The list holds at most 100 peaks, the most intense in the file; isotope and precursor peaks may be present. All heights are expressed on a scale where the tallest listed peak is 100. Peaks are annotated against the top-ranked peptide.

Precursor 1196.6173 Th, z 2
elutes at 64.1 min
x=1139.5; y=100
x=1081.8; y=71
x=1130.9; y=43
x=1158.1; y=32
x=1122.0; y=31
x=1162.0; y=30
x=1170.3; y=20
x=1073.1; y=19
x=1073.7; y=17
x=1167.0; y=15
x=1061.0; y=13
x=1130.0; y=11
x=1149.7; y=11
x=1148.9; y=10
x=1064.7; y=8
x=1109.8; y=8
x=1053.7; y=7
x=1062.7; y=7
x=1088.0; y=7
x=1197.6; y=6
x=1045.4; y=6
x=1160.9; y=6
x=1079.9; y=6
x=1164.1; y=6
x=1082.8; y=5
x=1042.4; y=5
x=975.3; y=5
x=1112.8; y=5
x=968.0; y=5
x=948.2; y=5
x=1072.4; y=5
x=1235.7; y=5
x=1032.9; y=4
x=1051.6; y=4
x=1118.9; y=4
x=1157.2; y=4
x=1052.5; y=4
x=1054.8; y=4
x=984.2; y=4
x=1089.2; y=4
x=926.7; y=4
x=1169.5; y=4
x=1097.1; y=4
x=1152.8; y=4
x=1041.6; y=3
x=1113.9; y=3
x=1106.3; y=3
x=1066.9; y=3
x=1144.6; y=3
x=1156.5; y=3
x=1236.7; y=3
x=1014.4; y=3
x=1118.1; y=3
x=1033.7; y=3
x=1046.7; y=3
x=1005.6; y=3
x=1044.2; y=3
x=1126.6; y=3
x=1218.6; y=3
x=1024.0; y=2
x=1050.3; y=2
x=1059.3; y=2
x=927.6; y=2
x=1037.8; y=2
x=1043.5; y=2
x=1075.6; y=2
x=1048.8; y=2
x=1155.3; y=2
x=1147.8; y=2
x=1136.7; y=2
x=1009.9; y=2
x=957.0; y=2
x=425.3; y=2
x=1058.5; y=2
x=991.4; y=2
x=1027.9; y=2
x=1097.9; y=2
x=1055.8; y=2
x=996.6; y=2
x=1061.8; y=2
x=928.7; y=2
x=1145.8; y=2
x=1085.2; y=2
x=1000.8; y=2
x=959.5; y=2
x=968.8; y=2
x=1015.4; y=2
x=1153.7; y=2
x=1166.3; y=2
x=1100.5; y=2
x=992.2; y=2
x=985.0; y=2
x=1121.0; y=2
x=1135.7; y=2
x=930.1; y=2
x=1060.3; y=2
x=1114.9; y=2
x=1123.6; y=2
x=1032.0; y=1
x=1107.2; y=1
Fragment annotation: 425.3 = y3; 1235.7 = y9; 1081.8 = y17(2+); 1218.6 = y9-NH3; 1139.5 = b10-H2O or y18(2+); 1236.7 = y9+i
Candidate peptides:
* DDARKKWGAEQVQIWRRSY (90%)
Error: +0.2 ppm
Bonds covered: 3 of 18
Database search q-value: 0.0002
Protein match: Phosphoglycerate mutase (gpm1, P36623)
Location: 105-123
Organism: Schizosaccharomyces pombe
Neutral mass: 2391.220 Da

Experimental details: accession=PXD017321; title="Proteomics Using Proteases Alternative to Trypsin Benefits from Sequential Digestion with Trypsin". Sample: Schizosaccharomyces pombe OY26. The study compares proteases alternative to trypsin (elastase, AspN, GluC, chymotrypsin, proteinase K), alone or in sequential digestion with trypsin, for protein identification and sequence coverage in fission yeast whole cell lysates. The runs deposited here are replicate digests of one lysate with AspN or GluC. Recorded for this sample: strain: oy26; material: whole cell lysate; extract: in-gel digest with AspN. Digestion: Asp-N. The spectra come from LTQ Orbitrap Elite, and fragmentation was by CID. Fragment m/z values are accurate only to about 0.5.